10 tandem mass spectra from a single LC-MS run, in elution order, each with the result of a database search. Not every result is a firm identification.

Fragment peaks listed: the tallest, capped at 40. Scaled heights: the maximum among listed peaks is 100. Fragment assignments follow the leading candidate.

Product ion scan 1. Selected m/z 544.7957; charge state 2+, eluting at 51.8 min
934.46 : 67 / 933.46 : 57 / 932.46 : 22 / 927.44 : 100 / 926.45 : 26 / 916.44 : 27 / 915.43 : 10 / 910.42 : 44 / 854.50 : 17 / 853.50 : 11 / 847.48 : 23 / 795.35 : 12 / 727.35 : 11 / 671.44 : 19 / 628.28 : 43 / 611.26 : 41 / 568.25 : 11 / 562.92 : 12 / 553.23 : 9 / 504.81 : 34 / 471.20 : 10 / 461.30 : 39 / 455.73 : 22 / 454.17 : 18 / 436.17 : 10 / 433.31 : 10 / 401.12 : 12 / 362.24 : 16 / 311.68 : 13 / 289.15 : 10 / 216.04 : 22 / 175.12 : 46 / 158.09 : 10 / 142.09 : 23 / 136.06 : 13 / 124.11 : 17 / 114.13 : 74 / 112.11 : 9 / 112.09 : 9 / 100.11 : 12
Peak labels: 175.12 is y1, 628.28 is y5, 727.35 is y6, 362.24 is b1, 461.30 is b2, 158.09 is y1-NH3, 611.26 is y5-NH3, 433.31 is a2, 112.09 is immonium R-NH3
Match: [+304.2071]-GVDHSNR - very weak

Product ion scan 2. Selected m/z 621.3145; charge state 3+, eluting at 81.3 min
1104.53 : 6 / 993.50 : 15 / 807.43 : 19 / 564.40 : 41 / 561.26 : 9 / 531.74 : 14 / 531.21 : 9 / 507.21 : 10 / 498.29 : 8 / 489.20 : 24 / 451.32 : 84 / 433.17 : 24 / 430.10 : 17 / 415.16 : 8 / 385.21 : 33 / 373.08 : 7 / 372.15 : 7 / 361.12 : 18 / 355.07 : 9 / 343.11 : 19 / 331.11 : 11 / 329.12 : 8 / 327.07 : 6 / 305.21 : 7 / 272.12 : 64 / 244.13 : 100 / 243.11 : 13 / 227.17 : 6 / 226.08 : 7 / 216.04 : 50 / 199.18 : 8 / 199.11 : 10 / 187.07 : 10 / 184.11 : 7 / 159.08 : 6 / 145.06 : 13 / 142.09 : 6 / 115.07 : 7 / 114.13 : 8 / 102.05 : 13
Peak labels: none made
Match: not identified

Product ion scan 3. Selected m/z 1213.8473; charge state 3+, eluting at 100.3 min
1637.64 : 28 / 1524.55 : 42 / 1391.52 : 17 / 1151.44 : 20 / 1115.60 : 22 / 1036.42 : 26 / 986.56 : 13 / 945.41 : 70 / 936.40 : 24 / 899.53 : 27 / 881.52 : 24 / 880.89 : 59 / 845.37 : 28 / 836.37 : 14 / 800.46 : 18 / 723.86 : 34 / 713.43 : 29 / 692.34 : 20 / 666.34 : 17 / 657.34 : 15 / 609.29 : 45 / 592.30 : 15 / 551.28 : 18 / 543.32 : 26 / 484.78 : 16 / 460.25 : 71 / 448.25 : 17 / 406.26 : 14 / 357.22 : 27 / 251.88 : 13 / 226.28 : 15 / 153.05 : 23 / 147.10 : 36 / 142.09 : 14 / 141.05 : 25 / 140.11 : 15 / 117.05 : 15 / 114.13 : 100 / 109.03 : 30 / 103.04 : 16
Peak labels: 460.25 is y4, 692.34 is y6, 1036.42 is y8, 1151.44 is y9, 1524.55 is y12, 1637.64 is y13, 406.26 is b1, 543.32 is b2, 713.43 is b4, 357.22 is b4++, 800.46 is b5, 899.53 is b6, 986.56 is b7, 1115.60 is b8, 666.34 is b10++, 723.86 is b11++, 845.37 is b12++, 880.89 is b13++, 945.41 is b14++, 1391.52 is y11-H2O, 881.52 is b6-H2O, 484.78 is b7-H2O++, 657.34 is b10-H2O++, 836.37 is b12-H2O++, 936.40 is b14-H2O++
Match: [+304.2071]-THAVSVSETDDY[+79.9663]AEIIDEEDTY[+79.9663]TMPSTR - very strong
Formula: C141[13C]7H230N34[15N]2O64P2S
Mass error: -0.6 ppm
Taxon: Homo sapiens

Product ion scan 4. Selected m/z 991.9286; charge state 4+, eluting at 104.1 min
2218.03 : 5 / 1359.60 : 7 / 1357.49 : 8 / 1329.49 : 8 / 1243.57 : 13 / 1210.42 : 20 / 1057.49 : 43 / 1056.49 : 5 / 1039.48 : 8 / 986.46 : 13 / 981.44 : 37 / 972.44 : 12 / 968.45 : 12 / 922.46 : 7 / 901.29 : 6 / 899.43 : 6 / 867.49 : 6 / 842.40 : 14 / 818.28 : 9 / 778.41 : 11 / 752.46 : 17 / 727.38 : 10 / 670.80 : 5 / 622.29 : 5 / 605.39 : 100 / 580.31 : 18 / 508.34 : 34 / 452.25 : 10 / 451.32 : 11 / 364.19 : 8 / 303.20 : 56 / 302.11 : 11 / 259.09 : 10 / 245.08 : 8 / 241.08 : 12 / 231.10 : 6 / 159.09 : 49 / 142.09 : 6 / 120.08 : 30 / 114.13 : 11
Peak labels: 451.32 is y1, 508.34 is y2, 605.39 is y3, 303.20 is y3++, 752.46 is y4, 867.49 is y5, 981.44 is y13++, 452.25 is b1, 580.31 is b3, 727.38 is b4, 842.40 is b5, 899.43 is b6, 986.46 is b7, 1057.49 is b8, 1243.57 is b9, 972.44 is y13-H2O++, 778.41 is b5-CH4SO, 922.46 is b7-CH4SO, 968.45 is b7-H2O, 1039.48 is b8-H2O, 231.10 is internal EE-CO, 241.08 is internal EE-H2O, 245.08 is internal DE, 259.09 is internal EE, 302.11 is internal WD, 818.28 is internal PPDHQY[+79.9663], 120.08 is immonium F, 159.09 is immonium W
Match: [+304.2071]-M[+15.9949]AGFDGSAWDEEEEEPPDHQY[+79.9663]YNDFPGK[+304.2071] - weak; or [+304.2071]-M[+15.9949]AGFDGSAWDEEEEEPPDHQYY[+79.9663]NDFPGK[+304.2071] - weak
The peaks do not settle the modification site.
Taxon: Homo sapiens

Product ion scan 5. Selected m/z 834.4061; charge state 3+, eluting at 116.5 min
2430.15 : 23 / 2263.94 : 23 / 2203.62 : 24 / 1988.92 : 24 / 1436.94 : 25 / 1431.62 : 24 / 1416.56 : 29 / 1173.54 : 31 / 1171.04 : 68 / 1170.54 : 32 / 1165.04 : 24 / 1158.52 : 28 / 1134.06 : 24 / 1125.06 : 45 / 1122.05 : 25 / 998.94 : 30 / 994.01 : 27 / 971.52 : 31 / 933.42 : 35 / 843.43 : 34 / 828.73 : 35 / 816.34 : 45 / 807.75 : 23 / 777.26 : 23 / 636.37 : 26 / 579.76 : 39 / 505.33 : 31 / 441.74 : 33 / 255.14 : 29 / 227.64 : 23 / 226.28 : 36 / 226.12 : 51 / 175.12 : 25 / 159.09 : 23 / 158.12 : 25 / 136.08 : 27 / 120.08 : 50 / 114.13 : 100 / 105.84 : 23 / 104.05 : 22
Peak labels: 175.12 is y1, 816.34 is y6, 1158.52 is y8, 579.76 is y8++, 1431.62 is y11, 933.42 is y15++, 998.94 is y16++, 505.33 is b2, 636.37 is b3, 971.52 is b6, 843.43 is b12++, 994.01 is b15++, 255.14 is y2-NH3, 828.73 is prec-NH3+++, 104.05 is immonium M, 120.08 is immonium F, 136.08 is immonium Y, 159.09 is immonium W
Match: [+304.2071]-TVMYTAVGSEWRPFGY[+79.9663]PR - strong
Formula: C106[13C]7H167N26[15N]2O32PS
Mass error: +1.2 ppm
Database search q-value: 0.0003
Taxon: Homo sapiens

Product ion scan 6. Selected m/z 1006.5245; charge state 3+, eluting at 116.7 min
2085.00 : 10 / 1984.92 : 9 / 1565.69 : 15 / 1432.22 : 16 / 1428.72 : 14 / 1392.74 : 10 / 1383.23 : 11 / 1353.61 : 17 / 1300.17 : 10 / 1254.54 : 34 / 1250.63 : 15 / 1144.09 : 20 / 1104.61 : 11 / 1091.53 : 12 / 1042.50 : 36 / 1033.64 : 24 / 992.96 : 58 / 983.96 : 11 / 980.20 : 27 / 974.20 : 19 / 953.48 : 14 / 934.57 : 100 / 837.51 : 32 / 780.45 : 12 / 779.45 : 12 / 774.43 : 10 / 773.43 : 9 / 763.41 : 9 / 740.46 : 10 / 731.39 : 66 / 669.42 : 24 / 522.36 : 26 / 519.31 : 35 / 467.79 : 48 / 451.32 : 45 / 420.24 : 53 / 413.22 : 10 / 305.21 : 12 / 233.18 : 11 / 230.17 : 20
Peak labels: 451.32 is y1, 522.36 is y2, 669.42 is y3, 740.46 is y4, 837.51 is y5, 934.57 is y6, 467.79 is y6++, 1033.64 is y7, 1144.09 is y17++, 420.24 is b1, 519.31 is b2, 731.39 is b4, 763.41 is b11++, 1984.92 is b14, 992.96 is b14++, 1042.50 is b15++, 983.96 is b14-H2O++, 413.22 is internal PPAF, 305.21 is whole tag
Match: [+304.2071]-DVPDGPLLREETY[+79.9663]DVPPAFAK[+304.2071] - very strong
Formula: C122[13C]14H212N27[15N]4O43P
Mass error: +2.4 ppm
Taxon: Homo sapiens

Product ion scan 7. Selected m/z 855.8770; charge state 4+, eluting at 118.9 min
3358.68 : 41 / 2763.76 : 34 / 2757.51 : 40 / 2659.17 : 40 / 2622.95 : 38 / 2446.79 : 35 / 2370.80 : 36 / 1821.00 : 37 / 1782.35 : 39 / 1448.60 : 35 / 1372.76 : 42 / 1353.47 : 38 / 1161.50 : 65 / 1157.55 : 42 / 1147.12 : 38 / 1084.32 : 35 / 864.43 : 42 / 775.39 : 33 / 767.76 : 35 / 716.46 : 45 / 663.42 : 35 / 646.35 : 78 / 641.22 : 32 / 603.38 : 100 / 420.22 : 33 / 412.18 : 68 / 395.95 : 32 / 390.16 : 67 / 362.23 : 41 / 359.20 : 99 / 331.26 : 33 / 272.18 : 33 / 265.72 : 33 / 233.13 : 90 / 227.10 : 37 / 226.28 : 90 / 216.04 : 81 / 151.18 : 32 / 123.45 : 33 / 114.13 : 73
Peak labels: 359.20 is y3, 646.35 is y6, 775.39 is y7, 362.23 is b1, 603.38 is b3, 716.46 is b4, 1161.50 is y11-H2O, 1157.55 is b7-H2O, 412.18 is internal PEGQ, 216.04 is immonium Y(ph)
Match: [+304.2071]-GIQLY[+79.9663]DTPY[+79.9663]EPEGQSVDSDSESTVSPR - very weak; or [+304.2071]-GIQLY[+79.9663]DT[+79.9663]PYEPEGQSVDSDSESTVSPR - very weak; or [+304.2071]-GIQLY[+79.9663]DTPYEPEGQSVDSDS[+79.9663]ESTVSPR - very weak; or [+304.2071]-GIQLY[+79.9663]DTPYEPEGQSVDS[+79.9663]DSESTVSPR - very weak
The peaks do not settle the modification site.

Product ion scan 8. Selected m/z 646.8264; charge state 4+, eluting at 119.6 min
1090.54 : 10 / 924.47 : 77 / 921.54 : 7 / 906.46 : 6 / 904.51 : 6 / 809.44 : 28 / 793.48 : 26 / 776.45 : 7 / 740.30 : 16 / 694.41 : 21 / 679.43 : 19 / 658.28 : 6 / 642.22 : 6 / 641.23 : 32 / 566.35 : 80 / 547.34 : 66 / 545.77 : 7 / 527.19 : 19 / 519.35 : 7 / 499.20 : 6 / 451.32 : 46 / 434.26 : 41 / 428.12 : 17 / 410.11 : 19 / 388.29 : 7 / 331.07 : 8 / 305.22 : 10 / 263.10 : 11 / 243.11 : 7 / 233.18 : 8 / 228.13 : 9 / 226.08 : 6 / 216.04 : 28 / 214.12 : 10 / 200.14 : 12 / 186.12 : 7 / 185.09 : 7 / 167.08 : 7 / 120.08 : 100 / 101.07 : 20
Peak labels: 451.32 is y1, 566.35 is y2, 679.43 is y3, 793.48 is y4, 921.54 is y5, 434.26 is b1, 547.34 is b2, 694.41 is b3, 809.44 is b4, 924.47 is b5, 776.45 is y4-NH3, 904.51 is y5-NH3, 906.46 is b5-H2O, 1090.54 is b7-H3PO4, 519.35 is a2, 186.12 is internal VN-CO, 200.14 is internal VQ-CO, 214.12 is internal VN, 228.13 is internal VQ, 243.11 is internal QN, 263.10 is internal FD, 331.07 is internal S[+79.9663]Y, 410.11 is internal PS[+79.9663]Y-H2O, 428.12 is internal PS[+79.9663]Y, 527.19 is internal PS[+79.9663]YV, 641.23 is internal PS[+79.9663]YVN, 740.30 is internal PS[+79.9663]YVNV, 101.07 is immonium Q, 120.08 is immonium F, 305.22 is whole tag
Match: [+304.2071]-ELFDDPS[+79.9663]YVNVQNLDK[+304.2071] - moderate; or [+304.2071]-ELFDDPSY[+79.9663]VNVQNLDK[+304.2071] - very weak
The peaks do not settle the modification site.
Taxon: Homo sapiens

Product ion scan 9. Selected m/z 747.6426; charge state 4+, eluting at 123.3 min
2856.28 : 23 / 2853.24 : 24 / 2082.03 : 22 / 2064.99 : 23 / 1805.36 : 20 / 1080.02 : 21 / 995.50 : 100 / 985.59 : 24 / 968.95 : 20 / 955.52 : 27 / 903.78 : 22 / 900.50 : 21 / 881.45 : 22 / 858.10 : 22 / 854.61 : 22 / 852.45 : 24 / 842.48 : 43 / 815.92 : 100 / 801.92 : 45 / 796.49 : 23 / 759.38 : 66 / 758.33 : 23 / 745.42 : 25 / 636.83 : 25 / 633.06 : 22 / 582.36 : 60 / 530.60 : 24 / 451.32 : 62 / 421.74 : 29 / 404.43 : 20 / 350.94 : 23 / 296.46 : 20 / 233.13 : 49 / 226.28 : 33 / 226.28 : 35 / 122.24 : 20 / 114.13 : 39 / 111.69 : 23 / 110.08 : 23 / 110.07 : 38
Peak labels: 451.32 is y1, 582.36 is y2, 745.42 is y3, 842.48 is y4, 421.74 is y4++, 636.83 is b4++, 759.38 is b7++, 815.92 is b8++, 881.45 is b9++, 995.50 is b11++
Match: [+304.2071]-YY[+79.9663]K[+304.2071]ETSGLMLDVGPYMK[+304.2071] - moderate; or [+304.2071]-Y[+79.9663]YK[+304.2071]ETSGLMLDVGPYMK[+304.2071] - very weak
The peaks do not settle the modification site.
Taxon: Homo sapiens

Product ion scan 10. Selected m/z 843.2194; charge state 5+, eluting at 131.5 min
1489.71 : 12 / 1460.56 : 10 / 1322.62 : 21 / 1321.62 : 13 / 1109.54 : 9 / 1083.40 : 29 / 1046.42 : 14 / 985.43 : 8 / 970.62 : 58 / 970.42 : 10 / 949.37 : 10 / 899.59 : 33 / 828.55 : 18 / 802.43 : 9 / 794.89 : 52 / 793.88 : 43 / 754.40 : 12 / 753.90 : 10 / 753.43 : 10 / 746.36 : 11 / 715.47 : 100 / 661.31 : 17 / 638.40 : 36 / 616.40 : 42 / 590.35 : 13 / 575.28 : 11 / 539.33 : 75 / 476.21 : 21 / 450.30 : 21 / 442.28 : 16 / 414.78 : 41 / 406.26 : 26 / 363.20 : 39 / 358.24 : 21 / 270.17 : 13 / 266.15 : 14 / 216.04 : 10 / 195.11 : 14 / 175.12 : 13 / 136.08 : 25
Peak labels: 175.12 is y1, 442.28 is y4, 539.33 is y5, 270.17 is y5++, 638.40 is y6, 753.43 is y7, 1109.54 is y9, 1321.62 is y11, 661.31 is y11++, 1489.71 is y13, 793.88 is y14++, 406.26 is b1, 616.40 is b3, 715.47 is b4, 828.55 is b5, 899.59 is b6, 970.62 is b7, 195.11 is internal PP, 266.15 is internal APP, 363.20 is internal APPP, 575.28 is internal PPPAPD, 136.08 is immonium Y, 216.04 is immonium Y(ph)
Match: [+304.2071]-TPLVLAAPPPDSPPAEDVY[+79.9663]DVPPPAPDLY[+79.9663]DVPPGLR - weak; or [+304.2071]-TPLVLAAPPPDS[+79.9663]PPAEDVYDVPPPAPDLY[+79.9663]DVPPGLR - very weak
The peaks do not settle the modification site.
Taxon: Homo sapiens

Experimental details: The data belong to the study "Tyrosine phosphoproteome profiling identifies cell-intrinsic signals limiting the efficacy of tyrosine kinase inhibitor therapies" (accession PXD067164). Sample origin: Homo sapiens. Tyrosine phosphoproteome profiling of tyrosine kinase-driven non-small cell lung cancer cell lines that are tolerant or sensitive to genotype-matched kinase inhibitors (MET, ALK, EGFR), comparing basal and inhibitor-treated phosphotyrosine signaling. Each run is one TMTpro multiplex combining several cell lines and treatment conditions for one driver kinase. The sample: material: cultured cancer cells; medium: RPMI-1640 with 10% FBS; extract: phosphotyrosine peptide immunoprecipitation then Fe-NTA enrichment. The peptides result from digestion with trypsin. The peptide ions were fragmented by HCD; the mass spectrometer was Orbitrap Exploris 480.